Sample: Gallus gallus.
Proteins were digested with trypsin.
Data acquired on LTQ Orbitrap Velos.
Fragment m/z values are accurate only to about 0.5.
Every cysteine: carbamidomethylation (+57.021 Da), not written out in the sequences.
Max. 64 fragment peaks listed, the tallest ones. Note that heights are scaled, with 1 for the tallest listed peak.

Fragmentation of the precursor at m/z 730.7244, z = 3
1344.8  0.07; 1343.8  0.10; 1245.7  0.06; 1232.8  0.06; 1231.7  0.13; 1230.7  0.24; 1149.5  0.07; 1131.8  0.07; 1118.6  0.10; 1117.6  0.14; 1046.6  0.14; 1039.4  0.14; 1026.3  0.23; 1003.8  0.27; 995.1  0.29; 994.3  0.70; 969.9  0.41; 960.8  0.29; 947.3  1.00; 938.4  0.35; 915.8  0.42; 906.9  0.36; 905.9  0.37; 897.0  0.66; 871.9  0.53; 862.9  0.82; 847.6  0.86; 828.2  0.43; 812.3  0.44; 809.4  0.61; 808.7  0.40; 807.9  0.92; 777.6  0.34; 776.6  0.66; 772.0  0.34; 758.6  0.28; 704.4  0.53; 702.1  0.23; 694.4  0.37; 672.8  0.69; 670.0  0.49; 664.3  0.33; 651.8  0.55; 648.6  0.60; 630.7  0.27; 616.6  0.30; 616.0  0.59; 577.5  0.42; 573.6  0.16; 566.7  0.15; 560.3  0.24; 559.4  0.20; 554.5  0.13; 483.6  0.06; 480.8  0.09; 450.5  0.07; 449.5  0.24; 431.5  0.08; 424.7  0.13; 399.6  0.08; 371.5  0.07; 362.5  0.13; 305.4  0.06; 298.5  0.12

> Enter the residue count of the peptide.
21 amino acid residues.

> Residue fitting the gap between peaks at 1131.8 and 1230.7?
Delta = 98.9; match: valine (V) (residue mass 99.1).

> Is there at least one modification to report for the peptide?
No modification to report.

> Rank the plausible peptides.
AIIPCIKGYDVIAQAQSGTGK (0.99)

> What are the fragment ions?
305.4 is y3 +TGK; 362.5 is y4 +G; 449.5 is y5 +S; 577.5 is y6 +Q; 648.6 is y7 +A; 776.6 is y8 +Q; 847.6 is y9 +A; 960.8 is y10 +I; 480.8 is y10²⁺; 947.3 is y18²⁺; 1003.8 is y19²⁺ +I; 298.5 is b3 +AII; 1131.8 is b10; 566.7 is b10²⁺; 1230.7 is b11 +V; 616.0 is b11²⁺; 1343.8 is b12 +I; 672.8 is b12²⁺; 772.0 is b14²⁺ +AQ; 807.9 is b15²⁺ +A; 871.9 is b16²⁺ +Q; 994.3 is b19²⁺ +SGT; 431.5 is y5-H2O; 559.4 is y6-H2O; 758.6 is y8-H2O; 450.5 is y5 13C; 777.6 is y8 13C; 1231.7 is b11 13C; 1344.8 is b12 13C

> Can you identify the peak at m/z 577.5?
Peak at m/z 577.5, assigned y6: the last 6 residues (QSGTGK), charge 1+.

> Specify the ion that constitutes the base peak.
What appears at m/z 947.3 is y18²⁺, namely the last 18 residues (PCIKGYDVIAQAQSGTGK), charge 2+.